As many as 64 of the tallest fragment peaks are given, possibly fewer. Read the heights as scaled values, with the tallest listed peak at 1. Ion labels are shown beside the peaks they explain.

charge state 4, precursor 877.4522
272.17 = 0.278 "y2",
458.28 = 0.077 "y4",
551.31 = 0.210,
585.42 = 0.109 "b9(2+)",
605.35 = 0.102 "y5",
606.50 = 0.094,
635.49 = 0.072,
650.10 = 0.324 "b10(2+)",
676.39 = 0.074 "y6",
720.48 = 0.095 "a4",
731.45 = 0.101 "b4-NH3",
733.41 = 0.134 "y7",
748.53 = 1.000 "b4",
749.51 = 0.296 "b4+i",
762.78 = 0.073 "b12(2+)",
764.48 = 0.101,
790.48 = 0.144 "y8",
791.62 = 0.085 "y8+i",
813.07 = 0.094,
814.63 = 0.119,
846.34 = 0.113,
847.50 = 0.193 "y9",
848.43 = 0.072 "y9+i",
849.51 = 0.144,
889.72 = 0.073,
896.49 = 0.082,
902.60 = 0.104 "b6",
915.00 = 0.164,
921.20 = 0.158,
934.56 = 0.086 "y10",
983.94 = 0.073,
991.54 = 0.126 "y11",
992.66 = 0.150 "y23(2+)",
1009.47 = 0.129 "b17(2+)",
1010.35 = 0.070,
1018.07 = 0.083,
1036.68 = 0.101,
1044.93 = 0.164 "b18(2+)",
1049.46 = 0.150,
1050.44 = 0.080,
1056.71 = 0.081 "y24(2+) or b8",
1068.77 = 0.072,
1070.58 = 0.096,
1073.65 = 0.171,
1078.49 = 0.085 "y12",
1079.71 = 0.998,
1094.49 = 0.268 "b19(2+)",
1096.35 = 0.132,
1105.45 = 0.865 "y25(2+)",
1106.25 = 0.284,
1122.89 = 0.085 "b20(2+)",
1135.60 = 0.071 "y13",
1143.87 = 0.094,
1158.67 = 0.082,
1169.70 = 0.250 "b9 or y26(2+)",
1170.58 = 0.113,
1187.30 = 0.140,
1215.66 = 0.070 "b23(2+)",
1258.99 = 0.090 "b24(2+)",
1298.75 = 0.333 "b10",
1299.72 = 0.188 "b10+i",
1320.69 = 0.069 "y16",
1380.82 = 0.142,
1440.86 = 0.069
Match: [Acetyl]-ASDK[iTRAQ8plex]PGPGLEPQPVALLAVGAGGSGSGGGAM[Oxidation]GEPR (99%)
Modified residues: acetylation on the N-terminus, an iTRAQ 8-plex tag on K4 and oxidation on M31 | Chemical formula: C142[13C]7H244N43[15N]O51S | Protein match: Neurobeachin (Nbea, A0A8I6AP41) | Protein positions: 2-36 | Measured neutral mass: 3505.780 Da | Residues whose order the peaks leave open: A1-K4, P5-G6, P7-L9, P11-Q12, P13-L17, A21-G22, G32-E33, P34-R35

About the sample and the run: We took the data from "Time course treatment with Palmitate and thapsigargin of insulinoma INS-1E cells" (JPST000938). This one is from Rattus rattus. Experimental condition: material: INS-1E insulinoma cells; strain: INS-1E. Digest: trypsin. Which instrument and fragmentation? LTQ Orbitrap Velos and CID. Fragment m/z values are accurate only to about 0.5.